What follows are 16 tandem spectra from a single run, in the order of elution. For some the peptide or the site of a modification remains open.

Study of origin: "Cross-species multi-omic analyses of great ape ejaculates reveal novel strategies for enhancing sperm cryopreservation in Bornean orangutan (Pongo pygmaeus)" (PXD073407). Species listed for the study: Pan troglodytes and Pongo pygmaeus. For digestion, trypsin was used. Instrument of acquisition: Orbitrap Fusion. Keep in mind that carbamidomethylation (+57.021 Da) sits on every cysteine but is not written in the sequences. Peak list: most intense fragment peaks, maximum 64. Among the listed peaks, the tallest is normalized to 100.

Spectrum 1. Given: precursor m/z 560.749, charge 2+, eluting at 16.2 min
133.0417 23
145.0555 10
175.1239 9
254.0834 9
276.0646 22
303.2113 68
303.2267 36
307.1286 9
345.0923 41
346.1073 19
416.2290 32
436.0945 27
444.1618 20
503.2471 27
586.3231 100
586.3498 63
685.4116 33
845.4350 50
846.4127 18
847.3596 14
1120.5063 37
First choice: DCCVPADKR
Probability correct: 99%
Also possible: none
Elemental formula: C43H73N15O16S2; Neutral mass: 1119.483 Da
Annotated peaks: imm C(cam) at 133.0417, b2 at 276.0646, y2 at 303.2113, b3 at 436.0945, y5 at 586.3231, y6 at 685.4116, y7 at 845.4350

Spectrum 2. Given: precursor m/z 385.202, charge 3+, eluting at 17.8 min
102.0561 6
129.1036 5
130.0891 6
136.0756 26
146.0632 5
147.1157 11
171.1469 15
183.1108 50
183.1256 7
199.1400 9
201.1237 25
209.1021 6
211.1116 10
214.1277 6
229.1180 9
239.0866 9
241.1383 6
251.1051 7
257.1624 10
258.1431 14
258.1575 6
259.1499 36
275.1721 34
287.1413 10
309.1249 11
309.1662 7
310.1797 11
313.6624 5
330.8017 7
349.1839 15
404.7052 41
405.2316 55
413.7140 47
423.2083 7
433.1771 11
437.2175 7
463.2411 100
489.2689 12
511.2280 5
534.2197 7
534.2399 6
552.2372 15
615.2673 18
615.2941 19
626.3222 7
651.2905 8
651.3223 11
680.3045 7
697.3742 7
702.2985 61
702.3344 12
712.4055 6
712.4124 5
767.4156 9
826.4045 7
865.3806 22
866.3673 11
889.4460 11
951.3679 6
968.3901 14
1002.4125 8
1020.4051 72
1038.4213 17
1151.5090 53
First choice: EVVEAHVDQK
Probability correct: 99%
Also possible: none
Elemental formula: C49H80N14O18; Neutral mass: 1152.584 Da
Annotated peaks: a1 at 102.0561, y1-H2O at 129.1036, y1 at 147.1157, a2 at 201.1237, b2-H2O at 211.1116, b2 at 229.1180, y2-H2O at 257.1624, y2-NH3 at 258.1431, y2 at 275.1721, b3-H2O at 310.1797, y5²⁺ at 313.6624, y6²⁺ at 349.1839, y7-H2O²⁺ at 404.7052, y7²⁺ at 413.7140, internal VEAH at 437.2175, y8²⁺ at 463.2411, y4 at 489.2689, y5 at 626.3222, y6 at 697.3742, y7 at 826.4045

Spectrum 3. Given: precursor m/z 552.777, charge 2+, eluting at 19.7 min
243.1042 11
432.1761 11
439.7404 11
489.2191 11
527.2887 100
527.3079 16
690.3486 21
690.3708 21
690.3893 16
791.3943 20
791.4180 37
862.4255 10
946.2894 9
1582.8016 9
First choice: AGNATYPSAPR
Probability correct: 90%
Also possible: none
Elemental formula: C47H73N15O16; Neutral mass: 1103.539 Da
Annotated peaks: b3 at 243.1042, y5 at 527.2887, y6 at 690.3486, y7 at 791.3943, y8 at 862.4255

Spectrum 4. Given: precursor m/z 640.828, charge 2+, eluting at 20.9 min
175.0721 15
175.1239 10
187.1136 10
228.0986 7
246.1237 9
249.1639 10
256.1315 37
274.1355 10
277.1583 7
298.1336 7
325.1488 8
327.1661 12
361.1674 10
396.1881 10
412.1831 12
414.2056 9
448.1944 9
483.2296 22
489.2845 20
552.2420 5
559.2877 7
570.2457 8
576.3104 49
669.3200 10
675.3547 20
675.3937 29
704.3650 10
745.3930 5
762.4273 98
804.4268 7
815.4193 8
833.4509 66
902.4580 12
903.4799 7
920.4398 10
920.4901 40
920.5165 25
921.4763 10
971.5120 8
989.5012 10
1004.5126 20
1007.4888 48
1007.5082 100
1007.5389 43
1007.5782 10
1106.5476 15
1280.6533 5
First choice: SSVSSASVSSQVR
Probability correct: 99%
Also possible: none
Elemental formula: C50H89N17O22; Neutral mass: 1279.641 Da
Annotated peaks: b2 at 175.0721, b3-H2O at 256.1315, b3 at 274.1355, b4 at 361.1674, y4 at 489.2845, y5-NH3 at 559.2877, y5 at 576.3104, y7-NH3 at 745.3930, y8 at 833.4509, y9-H2O at 902.4580, y9 at 920.4901, y10-H2O at 989.5012, y10 at 1007.5082, b12 at 1106.5476, p at 1280.6533

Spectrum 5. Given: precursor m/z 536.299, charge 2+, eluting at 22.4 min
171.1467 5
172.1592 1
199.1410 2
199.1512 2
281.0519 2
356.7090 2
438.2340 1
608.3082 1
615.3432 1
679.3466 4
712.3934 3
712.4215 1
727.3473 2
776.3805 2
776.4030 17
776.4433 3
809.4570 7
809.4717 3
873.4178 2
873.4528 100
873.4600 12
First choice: VVPPASNM[+15.9949]LK
Probability correct: 90%
Also possible: none
Elemental formula: C47H82N12O14S; Neutral mass: 1070.583 Da
Annotated peaks: a2 at 171.1467, y5 at 608.3082, y6 at 679.3466, y7 at 776.4030, y8-CH4SO at 809.4570, y8 at 873.4528

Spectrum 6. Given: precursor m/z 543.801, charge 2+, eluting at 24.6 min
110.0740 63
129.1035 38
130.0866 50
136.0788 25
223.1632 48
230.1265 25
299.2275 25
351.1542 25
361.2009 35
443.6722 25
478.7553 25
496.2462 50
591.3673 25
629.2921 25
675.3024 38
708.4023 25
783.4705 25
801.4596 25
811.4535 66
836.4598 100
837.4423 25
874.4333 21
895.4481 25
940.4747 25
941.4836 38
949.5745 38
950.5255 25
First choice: HLQVIGYEK
Probability correct: 99%
Also possible: none
Elemental formula: C50H79N13O14; Neutral mass: 1085.587 Da
Annotated peaks: imm H at 110.0740, y1-H2O at 129.1035, y1-NH3 at 130.0866, imm Y at 136.0788, b3-H2O at 361.2009, y4 at 496.2462, b5 at 591.3673, y6 at 708.4023, b7 at 811.4535, y7 at 836.4598

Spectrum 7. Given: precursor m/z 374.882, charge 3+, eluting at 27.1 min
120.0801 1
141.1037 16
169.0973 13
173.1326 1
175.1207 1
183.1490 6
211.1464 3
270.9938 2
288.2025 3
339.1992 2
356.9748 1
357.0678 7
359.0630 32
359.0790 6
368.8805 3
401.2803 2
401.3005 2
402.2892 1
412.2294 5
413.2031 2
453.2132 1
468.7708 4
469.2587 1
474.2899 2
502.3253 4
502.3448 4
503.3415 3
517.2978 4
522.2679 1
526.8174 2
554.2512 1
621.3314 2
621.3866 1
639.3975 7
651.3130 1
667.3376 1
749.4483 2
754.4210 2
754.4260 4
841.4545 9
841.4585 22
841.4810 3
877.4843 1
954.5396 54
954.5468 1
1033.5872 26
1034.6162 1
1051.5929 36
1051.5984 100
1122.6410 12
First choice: APISDHTLLR
Probability correct: 99%
Also possible: none
Elemental formula: C49H83N15O15; Neutral mass: 1121.624 Da
Annotated peaks: a2 at 141.1037, b2 at 169.0973, y1 at 175.1207, internal PI-CO at 183.1490, internal PI at 211.1464, y2 at 288.2025, p-H2O³⁺ at 368.8805, y3 at 401.2803, y7-H2O²⁺ at 412.2294, internal PISD at 413.2031, internal ISDH at 453.2132, y8-H2O²⁺ at 468.7708, y8-NH3²⁺ at 469.2587, y9-H2O²⁺ at 517.2978, y5-H2O at 621.3866, y5 at 639.3975, internal PISDHT at 651.3130, y6 at 754.4210, y7 at 841.4545, y8 at 954.5396, y9-H2O at 1033.5872, y9 at 1051.5929

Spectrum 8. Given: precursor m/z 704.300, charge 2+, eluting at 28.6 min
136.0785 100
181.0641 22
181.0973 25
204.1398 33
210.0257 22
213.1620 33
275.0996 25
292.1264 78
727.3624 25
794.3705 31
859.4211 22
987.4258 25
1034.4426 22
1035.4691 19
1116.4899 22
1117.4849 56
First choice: YQEEMM[+15.9949]NYVGK
Probability correct: 30%
Also possible: YQEEM[+15.9949]MNYVGK, probability 25%
Neutral mass: 1406.585 Da
Annotated peaks, taking the likeliest candidate: imm Y at 136.0785, b2-NH3 at 275.0996, b2 at 292.1264, y8 at 987.4258, y9 at 1116.4899

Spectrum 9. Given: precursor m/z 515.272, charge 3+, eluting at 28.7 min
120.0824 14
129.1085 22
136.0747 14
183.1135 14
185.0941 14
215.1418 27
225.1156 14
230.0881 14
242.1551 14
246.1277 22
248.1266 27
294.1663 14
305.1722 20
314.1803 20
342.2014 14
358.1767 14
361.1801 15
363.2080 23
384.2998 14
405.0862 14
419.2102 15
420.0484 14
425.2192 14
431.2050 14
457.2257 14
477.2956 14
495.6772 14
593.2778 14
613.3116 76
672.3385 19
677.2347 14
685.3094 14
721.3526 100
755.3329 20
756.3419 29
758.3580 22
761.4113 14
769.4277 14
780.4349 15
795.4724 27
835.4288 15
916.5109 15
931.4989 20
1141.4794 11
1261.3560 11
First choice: RHVYGPLPQSFDK
Probability correct: 70%
Also possible: none
Neutral mass: 1542.794 Da
Annotated peaks: imm F at 120.0824, imm Y at 136.0747, b2 at 294.1663, y6²⁺ at 361.1801, b5 at 613.3116, y6 at 721.3526, y8 at 931.4989

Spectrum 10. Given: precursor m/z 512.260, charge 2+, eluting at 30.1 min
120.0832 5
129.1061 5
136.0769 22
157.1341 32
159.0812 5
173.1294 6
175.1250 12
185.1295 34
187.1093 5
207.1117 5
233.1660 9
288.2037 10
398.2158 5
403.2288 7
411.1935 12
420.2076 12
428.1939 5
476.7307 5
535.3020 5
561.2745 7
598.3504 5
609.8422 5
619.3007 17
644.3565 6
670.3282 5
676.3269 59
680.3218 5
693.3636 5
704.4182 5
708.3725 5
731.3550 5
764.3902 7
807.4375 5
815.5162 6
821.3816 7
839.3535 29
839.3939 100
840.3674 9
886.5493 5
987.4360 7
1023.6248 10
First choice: AIYGTDDLR
Probability correct: 99%
Also possible: none
Elemental formula: C44H70N12O16; Neutral mass: 1022.505 Da
Annotated peaks: imm Y at 136.0769, a2 at 157.1341, b2 at 185.1295, y2 at 288.2037, y3 at 403.2288, y7-H2O²⁺ at 411.1935, y5 at 619.3007, y6 at 676.3269, y7-H2O at 821.3816, y7 at 839.3939

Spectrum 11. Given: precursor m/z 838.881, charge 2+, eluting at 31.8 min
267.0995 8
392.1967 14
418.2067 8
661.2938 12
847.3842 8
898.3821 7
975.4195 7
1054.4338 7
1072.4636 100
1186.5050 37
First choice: VDLYNPEGQQDQDR
Probability correct: 90%
Also possible: none
Elemental formula: C69H105N21O28; Neutral mass: 1675.747 Da
Annotated peaks: y3 at 418.2067, y5 at 661.2938, y8 at 975.4195, y9 at 1072.4636, y10 at 1186.5050

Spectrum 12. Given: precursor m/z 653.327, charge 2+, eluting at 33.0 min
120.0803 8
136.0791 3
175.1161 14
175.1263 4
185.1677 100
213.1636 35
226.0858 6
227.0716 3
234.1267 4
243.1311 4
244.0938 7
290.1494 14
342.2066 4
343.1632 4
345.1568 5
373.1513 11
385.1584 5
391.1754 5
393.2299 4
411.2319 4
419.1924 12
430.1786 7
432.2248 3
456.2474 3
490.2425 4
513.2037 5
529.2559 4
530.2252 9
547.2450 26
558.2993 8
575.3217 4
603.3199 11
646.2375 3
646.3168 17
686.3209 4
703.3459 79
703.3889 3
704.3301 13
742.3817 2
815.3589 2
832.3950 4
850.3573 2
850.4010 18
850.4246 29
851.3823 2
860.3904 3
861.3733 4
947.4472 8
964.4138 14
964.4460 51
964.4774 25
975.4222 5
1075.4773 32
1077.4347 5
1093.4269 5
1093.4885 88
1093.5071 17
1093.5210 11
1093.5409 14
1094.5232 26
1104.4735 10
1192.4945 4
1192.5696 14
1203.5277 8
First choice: LVENFGVQEDR
Probability correct: 99%
Also possible: none
Elemental formula: C56H88N16O20; Neutral mass: 1304.639 Da
Annotated peaks: imm F at 120.0803, y1 at 175.1161, a2 at 185.1677, b2 at 213.1636, internal EN-H2O at 226.0858, internal EN at 244.0938, y2 at 290.1494, b3 at 342.2066, y6-H2O²⁺ at 343.1632, y3 at 419.1924, internal FGVQ at 432.2248, b4 at 456.2474, y4-NH3 at 530.2252, y4 at 547.2450, a5 at 575.3217, b5 at 603.3199, y5 at 646.3168, y6-NH3 at 686.3209, y6 at 703.3459, b7-NH3 at 742.3817, y7-H2O at 832.3950, y7 at 850.4010, y8 at 964.4460, y9-H2O at 1075.4773, y9 at 1093.4885, y10 at 1192.5696

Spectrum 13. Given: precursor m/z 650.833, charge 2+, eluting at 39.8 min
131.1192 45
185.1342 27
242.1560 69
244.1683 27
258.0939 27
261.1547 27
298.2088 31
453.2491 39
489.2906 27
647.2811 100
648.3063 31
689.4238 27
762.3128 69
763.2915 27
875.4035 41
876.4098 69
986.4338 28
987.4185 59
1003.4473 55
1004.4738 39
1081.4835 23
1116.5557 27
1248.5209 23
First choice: ALLQLDPCENK
Probability correct: 99%
Also possible: none
Elemental formula: C55H93N15O19S; Neutral mass: 1299.651 Da
Annotated peaks: y2 at 261.1547, b3 at 298.2088, y5 at 647.2811, y6 at 762.3128, y7 at 875.4035, y8-NH3 at 986.4338, y8 at 1003.4473, y9 at 1116.5557

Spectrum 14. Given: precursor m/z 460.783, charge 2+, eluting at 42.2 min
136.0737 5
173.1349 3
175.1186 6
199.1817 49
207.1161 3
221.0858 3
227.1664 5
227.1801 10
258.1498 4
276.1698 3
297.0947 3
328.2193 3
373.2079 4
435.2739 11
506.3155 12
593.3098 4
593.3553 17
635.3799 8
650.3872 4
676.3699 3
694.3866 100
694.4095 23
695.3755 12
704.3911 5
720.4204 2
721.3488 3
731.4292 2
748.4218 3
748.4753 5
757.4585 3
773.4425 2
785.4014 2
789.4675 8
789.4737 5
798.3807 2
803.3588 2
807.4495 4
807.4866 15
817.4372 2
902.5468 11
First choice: LLTSAFIR
Probability correct: 99%
Also possible: none
Elemental formula: C43H73N11O11; Neutral mass: 919.551 Da
Annotated peaks: y1 at 175.1186, a2 at 199.1817, b3 at 328.2193, internal LTSA at 373.2079, y3 at 435.2739, y4 at 506.3155, y6-H2O at 676.3699, y6 at 694.3866, y7-H2O at 789.4675, y7 at 807.4866

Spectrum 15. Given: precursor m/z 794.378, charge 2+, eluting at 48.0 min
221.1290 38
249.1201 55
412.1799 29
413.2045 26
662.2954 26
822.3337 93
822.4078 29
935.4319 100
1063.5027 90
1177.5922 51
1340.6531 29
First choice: TFYLQLCPSSDTR
Probability correct: 90%
Also possible: none
Elemental formula: C69H106N18O23S; Neutral mass: 1586.741 Da
Annotated peaks: a2 at 221.1290, b2 at 249.1201, b3 at 412.1799, y6 at 662.2954, y7 at 822.3337, y8 at 935.4319, y9 at 1063.5027

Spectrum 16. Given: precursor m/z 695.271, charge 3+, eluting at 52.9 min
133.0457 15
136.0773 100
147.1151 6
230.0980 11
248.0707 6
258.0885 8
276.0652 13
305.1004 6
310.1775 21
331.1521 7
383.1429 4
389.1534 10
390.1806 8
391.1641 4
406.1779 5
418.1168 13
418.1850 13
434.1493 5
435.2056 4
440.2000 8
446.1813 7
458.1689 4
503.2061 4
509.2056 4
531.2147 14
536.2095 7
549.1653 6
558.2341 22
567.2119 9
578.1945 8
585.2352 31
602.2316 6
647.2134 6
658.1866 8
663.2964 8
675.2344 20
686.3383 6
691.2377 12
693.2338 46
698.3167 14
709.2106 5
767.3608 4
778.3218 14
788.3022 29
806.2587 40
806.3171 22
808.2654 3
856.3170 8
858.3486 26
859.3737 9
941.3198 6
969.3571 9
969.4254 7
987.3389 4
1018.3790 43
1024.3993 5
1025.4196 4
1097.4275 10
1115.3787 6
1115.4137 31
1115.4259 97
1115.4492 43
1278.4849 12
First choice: SCGLCDLYPCCLCDYK
Probability correct: 99%
Also possible: none
Elemental formula: C85H130N22O29S5; Neutral mass: 2082.791 Da
Annotated peaks: imm Y at 136.0773, y1 at 147.1151, internal PC-CO at 230.0980, b2 at 248.0707, internal PC at 258.0885, internal CD at 276.0652, y2 at 310.1775, internal CCL at 434.1493, y4 at 585.2352, internal PCCLC at 691.2377, b6 at 693.2338, y5 at 698.3167, a7 at 778.3218, b7-H2O at 788.3022, internal PCCLCD at 806.2587, b7 at 806.3171, y6 at 858.3486, y7 at 1018.3790, y8-H2O at 1097.4275, y8 at 1115.4259, y9 at 1278.4849